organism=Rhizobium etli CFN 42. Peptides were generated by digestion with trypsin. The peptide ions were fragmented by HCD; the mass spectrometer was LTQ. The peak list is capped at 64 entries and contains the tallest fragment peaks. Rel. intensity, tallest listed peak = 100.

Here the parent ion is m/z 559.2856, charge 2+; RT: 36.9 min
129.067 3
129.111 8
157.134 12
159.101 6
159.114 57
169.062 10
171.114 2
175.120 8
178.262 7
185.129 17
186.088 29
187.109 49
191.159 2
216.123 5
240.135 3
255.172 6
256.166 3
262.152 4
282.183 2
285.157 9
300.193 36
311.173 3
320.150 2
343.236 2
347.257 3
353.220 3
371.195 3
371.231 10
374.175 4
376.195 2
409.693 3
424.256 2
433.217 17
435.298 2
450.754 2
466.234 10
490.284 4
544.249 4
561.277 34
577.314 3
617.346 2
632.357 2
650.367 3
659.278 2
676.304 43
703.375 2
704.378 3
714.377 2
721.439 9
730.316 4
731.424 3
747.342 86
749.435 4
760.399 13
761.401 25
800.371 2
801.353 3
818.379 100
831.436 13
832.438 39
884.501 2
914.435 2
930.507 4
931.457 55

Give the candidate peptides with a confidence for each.
SVLAADQGNSR
P(correct): 0.99

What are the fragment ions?
y1: 175.120
y2: 262.152
y3: 376.195
y4: 433.217
y5: 561.277
y6: 676.304
y7: 747.342
y7^2+: 374.175
y8: 818.379
y8^2+: 409.693
y9: 931.457
y9^2+: 466.234
b2: 187.109
b3: 300.193
b4: 371.231
y5-NH3: 544.249
y6-NH3: 659.278
y7-NH3: 730.316
y8-H2O: 800.371
y8-NH3: 801.353
y9-NH3: 914.435
b3-H2O: 282.183
b4-H2O: 353.220
b5-H2O: 424.256
a2: 159.114
a4: 343.236
internal LA-CO: 157.134
internal LA: 185.129
internal LAA: 256.166
internal LAAD: 371.195
Another precursor seems to contribute: GQVAGSEQAIR (2+), giving b2 186.088, b3 285.157, y6 703.375, y7 760.399, y8 831.436, y9 930.507